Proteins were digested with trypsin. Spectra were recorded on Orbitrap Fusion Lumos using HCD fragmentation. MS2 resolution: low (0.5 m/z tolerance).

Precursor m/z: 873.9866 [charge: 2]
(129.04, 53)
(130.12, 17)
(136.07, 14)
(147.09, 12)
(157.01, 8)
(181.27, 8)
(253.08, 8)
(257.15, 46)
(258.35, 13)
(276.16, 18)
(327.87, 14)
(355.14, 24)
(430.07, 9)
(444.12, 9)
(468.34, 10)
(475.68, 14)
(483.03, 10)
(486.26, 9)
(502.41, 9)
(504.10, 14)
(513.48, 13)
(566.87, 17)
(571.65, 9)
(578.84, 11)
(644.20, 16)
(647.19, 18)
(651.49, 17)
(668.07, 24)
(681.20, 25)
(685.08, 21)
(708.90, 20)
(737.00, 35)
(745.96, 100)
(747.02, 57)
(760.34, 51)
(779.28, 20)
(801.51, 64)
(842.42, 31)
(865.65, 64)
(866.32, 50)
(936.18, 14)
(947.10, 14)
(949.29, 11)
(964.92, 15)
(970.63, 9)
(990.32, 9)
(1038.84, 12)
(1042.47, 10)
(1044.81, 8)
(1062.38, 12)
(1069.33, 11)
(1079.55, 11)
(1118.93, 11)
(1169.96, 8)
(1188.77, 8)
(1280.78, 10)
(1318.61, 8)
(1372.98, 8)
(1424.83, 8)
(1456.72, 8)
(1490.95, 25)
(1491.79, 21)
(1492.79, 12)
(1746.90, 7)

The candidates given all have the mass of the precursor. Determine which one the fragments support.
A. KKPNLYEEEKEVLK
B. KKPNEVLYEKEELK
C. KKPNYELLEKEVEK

The answer is C. Match counts for b and y ions: 6 for A, 5 for B and 9 for C.

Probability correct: 0.99
Fragment assignments: 129.04 -> y1-H2O | 136.07 -> Y immonium | 147.09 -> y1 | 257.15 -> b2 | 276.16 -> y2 | 468.34 -> b4 | 486.26 -> y4-H2O | 504.10 -> y4 | 745.96 -> y12²⁺ | 760.34 -> b6 | 970.63 -> y8-NH3 | 1372.98 -> b11 | 1490.95 -> y12 | 1491.79 -> y12+i